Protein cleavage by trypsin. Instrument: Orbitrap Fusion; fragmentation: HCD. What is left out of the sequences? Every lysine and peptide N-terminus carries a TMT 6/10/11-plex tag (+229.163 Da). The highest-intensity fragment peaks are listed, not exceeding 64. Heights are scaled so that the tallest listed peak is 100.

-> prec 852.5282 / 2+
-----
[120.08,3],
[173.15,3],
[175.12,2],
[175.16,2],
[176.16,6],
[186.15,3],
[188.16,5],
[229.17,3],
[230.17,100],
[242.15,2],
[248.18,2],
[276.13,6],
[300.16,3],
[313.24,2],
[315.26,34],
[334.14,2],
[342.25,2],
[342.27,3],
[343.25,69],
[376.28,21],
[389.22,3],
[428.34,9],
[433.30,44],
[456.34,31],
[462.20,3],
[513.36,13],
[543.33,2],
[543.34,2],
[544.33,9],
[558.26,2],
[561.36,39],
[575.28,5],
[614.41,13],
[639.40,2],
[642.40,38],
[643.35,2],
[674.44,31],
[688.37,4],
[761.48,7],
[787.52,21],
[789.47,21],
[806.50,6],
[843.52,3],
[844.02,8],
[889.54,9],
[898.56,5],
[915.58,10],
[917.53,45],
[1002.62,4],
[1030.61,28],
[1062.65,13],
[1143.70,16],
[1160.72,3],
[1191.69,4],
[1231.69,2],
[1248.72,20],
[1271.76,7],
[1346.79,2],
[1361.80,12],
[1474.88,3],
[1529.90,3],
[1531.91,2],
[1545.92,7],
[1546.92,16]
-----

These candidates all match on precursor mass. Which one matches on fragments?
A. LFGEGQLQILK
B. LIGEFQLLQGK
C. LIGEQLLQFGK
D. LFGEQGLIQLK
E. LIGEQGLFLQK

Choose B, LIGEFQLLQGK. Match counts for b and y ions: 3 for A, 19 for B, 11 for C, 3 for D and 9 for E.

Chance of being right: 99%
Fragment annotation: y1+ (376.28); y2+ (433.30); y3+ (561.36); y4+ (674.44); y5+ (787.52); y6+ (915.58); y7+ (1062.65); y8+ (1191.69); y9+ (1248.72); y10+ (1361.80); b1+ (343.25); b2+ (456.34); b3+ (513.36); b4+ (642.40); b5+ (789.47); b6+ (917.53); b7+ (1030.61); b8+ (1143.70); b9+ (1271.76); y3-H2O+ (543.34); y3-NH3+ (544.33); y6-NH3+ (898.56); y9-NH3+ (1231.69); a1+ (315.26); a2+ (428.34); a4+ (614.41); a5+ (761.48); a6+ (889.54); a7+ (1002.62); prec-H2O++ (843.52); prec-NH3++ (844.02); internal QL (242.15); internal FQ (276.13); internal IGE (300.16); internal GEF (334.14); internal FQL (389.22); internal GEFQ (462.20); Imm-F (120.08); intact tag (230.17)